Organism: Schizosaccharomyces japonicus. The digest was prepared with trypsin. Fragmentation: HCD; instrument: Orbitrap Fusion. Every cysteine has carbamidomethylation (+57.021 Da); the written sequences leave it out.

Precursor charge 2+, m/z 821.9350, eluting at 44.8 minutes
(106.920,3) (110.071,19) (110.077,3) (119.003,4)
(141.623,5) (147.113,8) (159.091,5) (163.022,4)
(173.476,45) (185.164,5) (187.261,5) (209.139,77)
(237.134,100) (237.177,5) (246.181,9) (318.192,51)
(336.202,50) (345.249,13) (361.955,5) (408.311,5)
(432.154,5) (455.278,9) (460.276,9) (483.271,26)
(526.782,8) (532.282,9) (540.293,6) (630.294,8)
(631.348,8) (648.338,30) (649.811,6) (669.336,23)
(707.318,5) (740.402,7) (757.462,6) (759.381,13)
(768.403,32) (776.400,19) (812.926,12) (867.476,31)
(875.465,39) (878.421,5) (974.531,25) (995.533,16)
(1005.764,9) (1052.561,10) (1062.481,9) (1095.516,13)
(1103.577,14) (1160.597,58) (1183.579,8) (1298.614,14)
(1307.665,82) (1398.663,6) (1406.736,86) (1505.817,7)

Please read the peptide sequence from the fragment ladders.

The neutral mass calculated from the precursor m/z 821.9350 and charge 2+ is 1641.855 Da.

The y series is read from the C-terminus and starts from water plus a proton (19.018):
y1 147.113: +128.095 = K
y2 246.181: +99.068 = V
y3 345.249: +99.068 = V
y4 460.276: +115.027 = D
y6 648.338: +188.062 = a gap that could be G + M, or S + T
y7 776.400: +128.062 = Q
y8 875.465: +99.065 = V
y9 974.531: +99.066 = V
y10 1103.577: +129.046 = E
y11 1160.597: +57.020 = G
y12 1307.665: +147.068 = F
y13 1406.736: +99.071 = V
MH+ - last y ion: 236.13 = a gap that could be H + V

b series, read from the N-terminus, beginning at a proton (1.007):
b2 237.134: +236.127 = a gap that could be H + V
b3 336.202: +99.068 = V
b4 483.271: +147.069 = F
b5 540.293: +57.022 = G
b6 669.336: +129.043 = E
b7 768.403: +99.067 = V
b8 867.476: +99.073 = V
b9 995.533: +128.057 = Q
b10 1052.561: +57.028 = G
b12 1298.614: +246.053 = a gap that could be D + M
The whole peptide (MH+ - H2O) lies 326.24 above the last b ion, matching a stretch that the mass alone does not identify

From b 1052.561, y 460.276 and the neutral mass: 131.03 = M

From these steps alone: {236.127}VFGEVVQGMDVVK.

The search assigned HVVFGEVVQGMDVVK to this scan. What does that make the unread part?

- HV: calculated 236.127, observed 236.127
The peptide's calculated mass is 1641.855 Da.

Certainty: secure
Explained peaks:
110.071: imm. H
147.113: y1
209.139: a2
237.134: b2
246.181: y2
318.192: b3-18
336.202: b3
345.249: y3
432.154: int. QGMD
455.278: a4
460.276: y4
483.271: b4
526.782: b10^2
540.293: b5
648.338: y6
649.811: b12^2
669.336: b6
768.403: b7
776.400: y7
812.926: prec-18^2
867.476: b8
875.465: y8
974.531: y9
995.533: b9
1052.561: b10
1103.577: y10
1160.597: y11
1298.614: b12
1307.665: y12
1406.736: y13